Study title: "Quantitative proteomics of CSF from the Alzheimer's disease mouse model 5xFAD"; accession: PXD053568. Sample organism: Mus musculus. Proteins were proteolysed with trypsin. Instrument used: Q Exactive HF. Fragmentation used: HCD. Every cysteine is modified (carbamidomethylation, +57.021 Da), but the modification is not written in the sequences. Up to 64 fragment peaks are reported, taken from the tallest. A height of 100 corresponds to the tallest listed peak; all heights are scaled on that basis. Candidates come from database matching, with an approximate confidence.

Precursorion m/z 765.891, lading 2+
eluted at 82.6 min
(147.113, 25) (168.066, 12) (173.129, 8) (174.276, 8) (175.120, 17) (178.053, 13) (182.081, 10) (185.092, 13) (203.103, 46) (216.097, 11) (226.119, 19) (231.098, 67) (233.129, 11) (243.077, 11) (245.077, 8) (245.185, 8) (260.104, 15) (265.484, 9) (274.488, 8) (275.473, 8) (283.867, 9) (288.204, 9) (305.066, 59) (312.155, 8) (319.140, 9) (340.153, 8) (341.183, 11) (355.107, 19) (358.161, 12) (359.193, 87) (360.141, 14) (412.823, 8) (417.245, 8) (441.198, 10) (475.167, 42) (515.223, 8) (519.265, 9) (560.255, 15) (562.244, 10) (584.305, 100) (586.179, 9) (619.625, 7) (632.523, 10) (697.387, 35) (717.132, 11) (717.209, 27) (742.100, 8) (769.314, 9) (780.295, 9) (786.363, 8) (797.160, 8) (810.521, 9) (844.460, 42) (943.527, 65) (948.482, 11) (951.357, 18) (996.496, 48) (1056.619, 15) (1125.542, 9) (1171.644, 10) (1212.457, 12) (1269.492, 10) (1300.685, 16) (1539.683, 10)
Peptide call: TEEDIVFLPQPDK 0.99
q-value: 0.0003; Taxon: Mus musculus; Measured neutral mass: 1529.767 Da; Order not fixed by the main ion series: T1-E2, P9-Q10, P11-D12
Annotated peaks:
(147.113, 25)[y(1)] (168.066, 12)[n/a] (173.129, 8)[n/a] (174.276, 8)[n/a] (175.120, 17)[n/a] (178.053, 13)[n/a] (182.081, 10)[n/a] (185.092, 13)[n/a] (203.103, 46)[a(2)] (216.097, 11)[n/a] (226.119, 19)[internal-PQ] (231.098, 67)[b(2)] (233.129, 11)[n/a] (243.077, 11)[n/a] (245.077, 8)[internal-ED] (245.185, 8)[n/a] (260.104, 15)[n/a] (265.484, 9)[n/a] (274.488, 8)[n/a] (275.473, 8)[n/a] (283.867, 9)[n/a] (288.204, 9)[n/a] (305.066, 59)[n/a] (312.155, 8)[n/a] (319.140, 9)[n/a] (340.153, 8)[internal-EDI-H2O] (341.183, 11)[y(3)-H2O] (355.107, 19)[n/a] (358.161, 12)[internal-EDI] (359.193, 87)[y(3)] (360.141, 14)[b(3)] (412.823, 8)[n/a] (417.245, 8)[n/a] (441.198, 10)[n/a] (475.167, 42)[b(4)] (515.223, 8)[n/a] (519.265, 9)[n/a] (560.255, 15)[n/a] (562.244, 10)[n/a] (584.305, 100)[y(5)] (586.179, 9)[n/a] (619.625, 7)[n/a] (632.523, 10)[n/a] (697.387, 35)[y(6)] (717.132, 11)[n/a] (717.209, 27)[n/a] (742.100, 8)[n/a] (769.314, 9)[n/a] (780.295, 9)[n/a] (786.363, 8)[n/a] (797.160, 8)[n/a] (810.521, 9)[n/a] (844.460, 42)[y(7)] (943.527, 65)[y(8)] (948.482, 11)[n/a] (951.357, 18)[n/a] (996.496, 48)[n/a] (1056.619, 15)[y(9)] (1125.542, 9)[n/a] (1171.644, 10)[y(10)] (1212.457, 12)[n/a] (1269.492, 10)[n/a] (1300.685, 16)[y(11)] (1539.683, 10)[n/a]